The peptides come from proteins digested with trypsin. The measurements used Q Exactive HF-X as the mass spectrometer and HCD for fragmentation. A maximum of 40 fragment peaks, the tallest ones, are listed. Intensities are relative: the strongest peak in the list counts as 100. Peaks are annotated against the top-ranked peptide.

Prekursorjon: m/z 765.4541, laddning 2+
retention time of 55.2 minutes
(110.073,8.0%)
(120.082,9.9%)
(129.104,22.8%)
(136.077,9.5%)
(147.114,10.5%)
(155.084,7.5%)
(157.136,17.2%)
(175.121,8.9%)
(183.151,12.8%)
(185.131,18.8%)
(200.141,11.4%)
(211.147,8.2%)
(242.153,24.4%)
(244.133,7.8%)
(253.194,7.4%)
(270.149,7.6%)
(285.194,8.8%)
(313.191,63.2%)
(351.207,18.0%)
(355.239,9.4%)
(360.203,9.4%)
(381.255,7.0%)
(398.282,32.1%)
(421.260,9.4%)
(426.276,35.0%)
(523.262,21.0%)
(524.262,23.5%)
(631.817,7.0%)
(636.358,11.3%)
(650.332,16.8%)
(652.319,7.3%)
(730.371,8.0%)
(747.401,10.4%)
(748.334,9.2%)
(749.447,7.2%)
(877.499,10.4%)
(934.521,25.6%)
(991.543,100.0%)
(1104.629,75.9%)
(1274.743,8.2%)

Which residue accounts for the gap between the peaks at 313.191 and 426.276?
The distance between the peaks is 113.085, which fits the residue mass of leucine or isoleucine (L/I), 113.084.

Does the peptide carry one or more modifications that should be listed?
No, there is none to report.

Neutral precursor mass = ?
1528.894 Da, found by subtracting 1.00728 from the m/z and multiplying the difference by 2.

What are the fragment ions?
175.121 is y1, 360.203 is y3, 636.358 is y5, 749.447 is y6, 877.499 is y8, 934.521 is y9, 991.543 is y10, 1104.629 is y11, 1274.743 is y13, 185.131 is b2, 313.191 is b4, 426.276 is b5, 157.136 is a2, 285.194 is a4, 398.282 is a5, 242.153 is int. IAG, 355.239 is int. IAGI, 136.077 is Y immonium

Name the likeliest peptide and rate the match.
{"AIAGIIGGGAILYGQR": "almost certain"}

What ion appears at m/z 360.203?
Assignment for m/z 360.203: y3, i.e. the last 3 residues (GQR), charge 1+.

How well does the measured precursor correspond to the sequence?
The error is +13.8 ppm, given a calculated m/z of 765.4436.

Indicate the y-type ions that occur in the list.
y1, y3, y5, y6, y8, y9, y10, y11 and y13.

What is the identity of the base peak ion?
The m/z 991.543 peak is y10, meaning the last 10 residues (GGGAILYGQR), charge 1+.